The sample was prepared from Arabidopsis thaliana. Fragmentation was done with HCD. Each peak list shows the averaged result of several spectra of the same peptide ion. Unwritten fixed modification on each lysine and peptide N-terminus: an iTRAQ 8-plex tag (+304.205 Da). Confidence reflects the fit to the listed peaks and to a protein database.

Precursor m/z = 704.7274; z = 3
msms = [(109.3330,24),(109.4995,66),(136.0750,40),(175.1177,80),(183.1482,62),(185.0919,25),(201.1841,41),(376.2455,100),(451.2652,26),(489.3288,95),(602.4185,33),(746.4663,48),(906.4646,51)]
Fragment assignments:
- 175.1177: y1
- 451.2652: y3
- 906.4646: y8
- 376.2455: b1
- 489.3288: b2
- 602.4185: b3
- 746.4663: b5
- 185.0919: int PS
- 136.0750: imm Y
ID: AIISGLTM[Oxidation]VPSVGDIYR
Confidence: fairly high
Molecular formula: C87[13C]7H158N23[15N]O28S
Calculated mass: 2111.1603 Da
Bond coverage: 7 of 16
Organism: Arabidopsis thaliana